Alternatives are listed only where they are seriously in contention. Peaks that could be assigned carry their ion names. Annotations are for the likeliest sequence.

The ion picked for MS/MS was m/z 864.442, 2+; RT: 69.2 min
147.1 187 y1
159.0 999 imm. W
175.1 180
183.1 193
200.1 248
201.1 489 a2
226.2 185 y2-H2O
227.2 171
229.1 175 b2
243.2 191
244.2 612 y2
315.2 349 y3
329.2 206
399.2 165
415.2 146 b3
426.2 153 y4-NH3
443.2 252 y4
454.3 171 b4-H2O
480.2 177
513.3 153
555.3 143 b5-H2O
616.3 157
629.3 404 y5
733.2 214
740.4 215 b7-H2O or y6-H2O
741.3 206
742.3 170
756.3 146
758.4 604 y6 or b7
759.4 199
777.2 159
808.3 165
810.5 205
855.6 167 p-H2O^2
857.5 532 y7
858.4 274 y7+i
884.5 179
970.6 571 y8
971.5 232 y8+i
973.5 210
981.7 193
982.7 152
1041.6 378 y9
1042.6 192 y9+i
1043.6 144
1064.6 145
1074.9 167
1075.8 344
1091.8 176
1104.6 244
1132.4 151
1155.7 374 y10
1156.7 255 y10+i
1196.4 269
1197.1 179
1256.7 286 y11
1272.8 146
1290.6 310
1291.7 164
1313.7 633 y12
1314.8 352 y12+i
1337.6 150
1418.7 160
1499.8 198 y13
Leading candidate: EVWGTNALVEWQAPK, 0.99
Bonds covered: 12 of 14; Source protein: Myosin-binding protein C, fast-type (MYBPC2, Q14324); Location: 943-957; Protein's organism: Homo sapiens

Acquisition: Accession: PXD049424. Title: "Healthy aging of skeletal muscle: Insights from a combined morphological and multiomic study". The sample analysed here came from Homo sapiens. Conditions of this sample: material: skeletal muscle biopsy; clinical group: healthy (no neuromuscular disorder); extract: whole tissue protein lysate, tryptic digest. The sample was digested using trypsin. Run on Orbitrap Fusion Lumos, fragmented with HCD. Fragment tolerance: 0.5 m/z.